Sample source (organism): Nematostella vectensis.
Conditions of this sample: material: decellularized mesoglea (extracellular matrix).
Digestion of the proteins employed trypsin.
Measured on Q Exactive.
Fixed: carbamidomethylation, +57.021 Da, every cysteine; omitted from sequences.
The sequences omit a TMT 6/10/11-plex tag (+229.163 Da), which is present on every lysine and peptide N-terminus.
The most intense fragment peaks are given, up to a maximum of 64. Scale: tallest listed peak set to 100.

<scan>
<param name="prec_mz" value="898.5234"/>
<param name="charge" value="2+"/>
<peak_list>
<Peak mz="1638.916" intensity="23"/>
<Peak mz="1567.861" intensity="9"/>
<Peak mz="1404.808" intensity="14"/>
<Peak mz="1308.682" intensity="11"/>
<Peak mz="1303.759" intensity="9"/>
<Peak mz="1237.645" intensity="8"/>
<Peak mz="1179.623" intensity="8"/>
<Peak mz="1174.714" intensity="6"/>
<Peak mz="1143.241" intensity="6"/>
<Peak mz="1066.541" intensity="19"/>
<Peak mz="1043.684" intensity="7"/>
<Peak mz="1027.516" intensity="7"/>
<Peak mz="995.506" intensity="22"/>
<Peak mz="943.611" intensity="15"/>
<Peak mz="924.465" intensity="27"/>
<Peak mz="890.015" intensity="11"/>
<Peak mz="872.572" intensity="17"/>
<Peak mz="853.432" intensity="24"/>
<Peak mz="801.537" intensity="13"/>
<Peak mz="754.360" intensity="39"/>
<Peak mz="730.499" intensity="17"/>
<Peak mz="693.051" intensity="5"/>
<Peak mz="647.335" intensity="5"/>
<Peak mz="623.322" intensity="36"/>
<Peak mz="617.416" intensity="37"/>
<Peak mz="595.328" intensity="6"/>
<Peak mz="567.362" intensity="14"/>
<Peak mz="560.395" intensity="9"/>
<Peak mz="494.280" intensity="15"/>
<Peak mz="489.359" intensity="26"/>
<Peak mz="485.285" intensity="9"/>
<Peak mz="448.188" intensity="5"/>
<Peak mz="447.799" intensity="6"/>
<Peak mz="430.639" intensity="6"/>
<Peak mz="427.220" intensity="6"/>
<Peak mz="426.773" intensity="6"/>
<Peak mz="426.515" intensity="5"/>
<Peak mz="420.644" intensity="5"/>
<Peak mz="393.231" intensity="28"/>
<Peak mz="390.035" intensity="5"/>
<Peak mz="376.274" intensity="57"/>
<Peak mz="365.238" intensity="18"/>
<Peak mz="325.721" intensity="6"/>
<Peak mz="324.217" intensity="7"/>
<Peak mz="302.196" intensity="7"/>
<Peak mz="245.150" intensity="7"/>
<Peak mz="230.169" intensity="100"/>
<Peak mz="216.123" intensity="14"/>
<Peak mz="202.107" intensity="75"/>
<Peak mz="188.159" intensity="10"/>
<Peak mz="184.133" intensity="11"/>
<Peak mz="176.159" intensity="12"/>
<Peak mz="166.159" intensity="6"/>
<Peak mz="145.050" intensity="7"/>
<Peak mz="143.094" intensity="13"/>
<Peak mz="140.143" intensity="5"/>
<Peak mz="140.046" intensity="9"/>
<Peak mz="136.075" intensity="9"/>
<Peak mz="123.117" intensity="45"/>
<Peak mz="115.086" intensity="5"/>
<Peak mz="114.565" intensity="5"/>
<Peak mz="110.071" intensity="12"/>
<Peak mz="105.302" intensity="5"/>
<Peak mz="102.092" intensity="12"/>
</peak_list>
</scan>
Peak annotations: {"136.075": "imm. Y", "230.169": "intact tag", "365.238": "a1", "376.274": "y1", "393.231": "b1", "489.359": "y2", "494.280": "b2", "560.395": "y3", "595.328": "a3", "617.416": "y4", "623.322": "b3", "730.499": "y5", "754.360": "b4", "801.537": "y6", "853.432": "b5", "872.572": "y7", "890.015": "prec-NH3^2", "924.465": "b6", "943.611": "y8", "995.506": "b7", "1066.541": "b8", "1179.623": "b9"}
Best match: YTEMVAAAIGALK, 0.99
Mods: only the fixed ones
Chemical formula: C76[13C]8H140N16[15N]2O22S
Theoretical neutral mass: 1795.0319 Da
Precursor error: +0.2 ppm
Backbone bonds with an ion: 12 of 12
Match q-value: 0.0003
Neutral mass: 1795.032 Da
Residues the ladder does not order: none